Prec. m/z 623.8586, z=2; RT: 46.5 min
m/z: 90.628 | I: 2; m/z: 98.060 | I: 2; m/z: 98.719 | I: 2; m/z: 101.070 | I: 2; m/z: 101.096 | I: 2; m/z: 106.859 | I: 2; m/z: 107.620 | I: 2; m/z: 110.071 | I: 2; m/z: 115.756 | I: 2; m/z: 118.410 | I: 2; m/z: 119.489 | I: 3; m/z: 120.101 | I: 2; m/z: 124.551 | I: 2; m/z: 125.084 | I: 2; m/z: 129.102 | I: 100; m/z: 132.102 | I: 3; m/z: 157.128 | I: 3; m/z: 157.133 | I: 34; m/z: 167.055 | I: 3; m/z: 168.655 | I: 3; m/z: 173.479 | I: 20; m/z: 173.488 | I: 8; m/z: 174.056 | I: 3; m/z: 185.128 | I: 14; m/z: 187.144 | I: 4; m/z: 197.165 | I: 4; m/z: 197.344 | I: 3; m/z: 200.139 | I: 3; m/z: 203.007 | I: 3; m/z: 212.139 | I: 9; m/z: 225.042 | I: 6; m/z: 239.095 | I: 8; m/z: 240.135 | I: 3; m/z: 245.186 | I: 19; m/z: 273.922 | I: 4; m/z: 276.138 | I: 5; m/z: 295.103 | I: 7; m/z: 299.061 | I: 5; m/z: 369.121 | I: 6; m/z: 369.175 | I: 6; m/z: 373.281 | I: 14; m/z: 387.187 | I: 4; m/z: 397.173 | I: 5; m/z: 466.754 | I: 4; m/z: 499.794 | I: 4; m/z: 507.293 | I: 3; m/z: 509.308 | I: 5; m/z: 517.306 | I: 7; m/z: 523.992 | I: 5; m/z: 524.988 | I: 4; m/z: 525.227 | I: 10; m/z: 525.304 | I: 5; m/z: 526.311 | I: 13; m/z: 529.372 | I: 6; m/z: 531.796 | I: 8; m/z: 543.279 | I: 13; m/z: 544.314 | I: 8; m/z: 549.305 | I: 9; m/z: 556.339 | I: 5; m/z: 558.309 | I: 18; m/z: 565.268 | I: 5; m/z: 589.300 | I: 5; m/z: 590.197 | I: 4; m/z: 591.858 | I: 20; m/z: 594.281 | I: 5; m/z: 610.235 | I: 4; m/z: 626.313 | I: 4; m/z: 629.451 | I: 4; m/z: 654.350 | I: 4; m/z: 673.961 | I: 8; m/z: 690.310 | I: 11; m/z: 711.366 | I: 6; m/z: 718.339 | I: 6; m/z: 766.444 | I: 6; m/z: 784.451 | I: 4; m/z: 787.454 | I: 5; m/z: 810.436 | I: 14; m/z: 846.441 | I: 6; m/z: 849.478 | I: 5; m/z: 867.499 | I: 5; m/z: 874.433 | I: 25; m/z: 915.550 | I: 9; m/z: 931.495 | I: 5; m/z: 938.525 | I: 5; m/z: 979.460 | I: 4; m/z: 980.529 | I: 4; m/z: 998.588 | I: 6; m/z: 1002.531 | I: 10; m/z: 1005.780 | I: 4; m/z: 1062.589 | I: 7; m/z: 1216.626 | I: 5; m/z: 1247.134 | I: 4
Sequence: ALM[Oxidation]KEEGVKLL - confident, 99%
Modifications: oxidation on M3
Elemental formula: C55H99N13O17S
Calculated mass: 1245.7003 Da
Intensity explained: 39%
Bonds covered: 8 of 10
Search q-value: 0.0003
From protein: Activator of 90 kDa heat shock protein ATPase homolog 1 (AHSA1, O95433)
Location: 134-144
Neutral mass: 1245.703 Da
Residues whose order the peaks leave open: A1-L2, G7-V8
Matched peaks: y(1) 132.10; y(2) 245.19; y(3) 373.28; y(5) 529.37; y(7) 787.45; y(8) 915.55; y(9) 1062.59; y(9)^2+ 531.80; b(2) 185.13; b(5) 589.30; b(6) 718.34; b(8) 874.43; b(9) 1002.53; b(10)^2+ 558.31; y(9)-CH4SO 998.59; y(9)-CH4SO^2+ 499.79; b(5)-CH4SO 525.30; b(7)-CH4SO 711.37; b(8)-CH4SO 810.44; b(9)-CH4SO 938.53; b(10)-H2O^2+ 549.31; a(2) 157.13; a(8) 846.44; prec-CH4SO^2+ 591.86; int(KEE-H2O) 369.18; int(KEE) 387.19

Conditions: Species: Homo sapiens. Recorded for this sample: run type: fraction series; strain: SK-N-MC expressing HLA-A*02:01; material: cells; health: Ewing sarcoma; treatment: interferon gamma; dose: 100 IU/mL; time: 24 h; extract: HLA class I peptides (bb7.2 immunoprecipitation); fraction: 2. Was there a digestion step? No, the peptides were measured without protease treatment. The measurements used Orbitrap Fusion as the mass spectrometer and HCD for fragmentation.